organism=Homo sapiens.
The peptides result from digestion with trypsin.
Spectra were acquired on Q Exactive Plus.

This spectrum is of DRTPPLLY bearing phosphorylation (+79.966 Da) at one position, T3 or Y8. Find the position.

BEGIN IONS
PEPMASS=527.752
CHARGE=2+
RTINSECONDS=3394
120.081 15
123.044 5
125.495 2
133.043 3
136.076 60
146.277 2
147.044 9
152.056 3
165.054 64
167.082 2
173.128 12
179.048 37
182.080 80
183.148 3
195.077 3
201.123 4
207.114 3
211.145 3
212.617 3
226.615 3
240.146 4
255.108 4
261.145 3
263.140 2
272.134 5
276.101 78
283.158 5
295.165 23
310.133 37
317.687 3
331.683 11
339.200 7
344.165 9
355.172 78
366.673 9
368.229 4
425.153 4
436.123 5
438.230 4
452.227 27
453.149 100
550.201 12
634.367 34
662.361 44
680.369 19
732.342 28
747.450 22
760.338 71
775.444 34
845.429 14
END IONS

Modification at T3 explains y1 at 182.080, b3 at 453.149 and b6 at 760.338; modification at Y8 does not. Site: T3. Peptide: DRT(+79.97)PPLLY.

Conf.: very high, 99%
What each peak is: immonium Y = 136.076; y1 = 182.080; int(PL-CO) = 183.148; int(PL) = 211.145; b4-H3PO4^2+ = 226.615; b2-NH3 = 255.108; b2 = 272.134; y2 = 295.165; b6-H3PO4^2+ = 331.683; b3-H3PO4 = 355.172; a3 = 425.153; b3-NH3 = 436.123; b4-H3PO4 = 452.227; b3 = 453.149; b4 = 550.201; b6-H3PO4 = 662.361; a6 = 732.342; b6 = 760.338; b7-H3PO4 = 775.444